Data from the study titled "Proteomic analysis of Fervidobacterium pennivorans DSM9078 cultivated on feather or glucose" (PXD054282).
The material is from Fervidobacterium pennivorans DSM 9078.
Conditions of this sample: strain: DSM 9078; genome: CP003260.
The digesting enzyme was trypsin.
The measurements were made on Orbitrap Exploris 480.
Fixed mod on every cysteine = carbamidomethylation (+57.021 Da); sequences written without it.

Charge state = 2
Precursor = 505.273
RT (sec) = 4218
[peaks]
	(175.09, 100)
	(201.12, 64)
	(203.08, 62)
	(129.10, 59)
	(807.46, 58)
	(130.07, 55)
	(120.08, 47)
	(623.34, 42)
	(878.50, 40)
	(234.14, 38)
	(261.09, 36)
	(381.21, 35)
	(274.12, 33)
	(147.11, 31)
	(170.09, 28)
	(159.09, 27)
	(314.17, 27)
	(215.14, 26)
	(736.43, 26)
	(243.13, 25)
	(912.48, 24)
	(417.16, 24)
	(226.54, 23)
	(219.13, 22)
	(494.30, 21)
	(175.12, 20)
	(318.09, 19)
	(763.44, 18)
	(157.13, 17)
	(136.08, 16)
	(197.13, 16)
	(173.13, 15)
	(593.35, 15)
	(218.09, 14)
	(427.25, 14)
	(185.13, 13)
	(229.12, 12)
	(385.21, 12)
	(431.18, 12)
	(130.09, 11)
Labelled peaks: 147.11 y1 +K; 234.14 y2 +S; 381.21 y3 +F; 494.30 y4 +L; 623.34 y5 +E; 736.43 y6 +I; 807.46 y7 +A; 878.50 y8 +A; 203.08 b2 +MA; 274.12 b3 +A; 129.10 y1-H2O; 130.09 y1-NH3; 175.09 a2; 157.13 internal AI-CO; 185.13 internal AI; 215.14 internal IE-CO; 243.13 internal IE; 314.17 internal AIE; 427.25 internal AIEL; 120.08 imm. F
Sequence: MAAIELFSK
Estimated probability: 0.99
Competing matches: n/a
Modifications: none; Chemical formula: C46H76N10O13S; Monoisotopic mass: 1008.5314 Da; Bond coverage: 8 of 8; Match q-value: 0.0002; Precursor neutral mass: 1008.531 Da; Stretches of unproven order: none